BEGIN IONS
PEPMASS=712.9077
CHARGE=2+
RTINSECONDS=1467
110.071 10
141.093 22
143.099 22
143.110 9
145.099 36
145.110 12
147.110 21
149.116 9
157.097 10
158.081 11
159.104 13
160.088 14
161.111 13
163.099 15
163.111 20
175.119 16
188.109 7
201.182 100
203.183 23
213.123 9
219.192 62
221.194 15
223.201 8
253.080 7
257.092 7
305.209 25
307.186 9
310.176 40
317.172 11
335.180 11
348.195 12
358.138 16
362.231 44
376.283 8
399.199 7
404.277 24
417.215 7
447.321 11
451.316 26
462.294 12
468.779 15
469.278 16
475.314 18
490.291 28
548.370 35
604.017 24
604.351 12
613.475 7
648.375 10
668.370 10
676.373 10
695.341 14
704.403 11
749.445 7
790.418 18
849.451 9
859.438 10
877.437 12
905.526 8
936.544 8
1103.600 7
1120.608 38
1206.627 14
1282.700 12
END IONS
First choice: (+304.21)-GQWNSPK(+304.21) [98%]
PTMs: an iTRAQ 8-plex tag on the N-terminus and an iTRAQ 8-plex tag on K7
Molecular formula: C50[13C]14H101N17[15N]2O17
Theoretical neutral mass: 1423.8033 Da
Bonds covered: 6 of 6
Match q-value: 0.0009
Taxon: Penaeus vannamei
Order not fixed by the main ion series: none
Peak labels: 362.231 = b1, 548.370 = y2, 490.291 = b2, 451.316 = y1, 305.209 = whole tag, 790.418 = b4, 462.294 = a2, 877.437 = b5, 704.403 = p-NH3^2+, 859.438 = b5-H2O, 676.373 = b3, 648.375 = a3, 849.451 = a5, 749.445 = y4

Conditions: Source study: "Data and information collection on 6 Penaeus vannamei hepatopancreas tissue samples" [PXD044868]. Species sampled: Penaeus vannamei. Sample conditions: material: hepatopancreas; treatment: white spot syndrome virus infection; time: 12 h post infection. Enzyme: trypsin. Instrument: Q Exactive HF.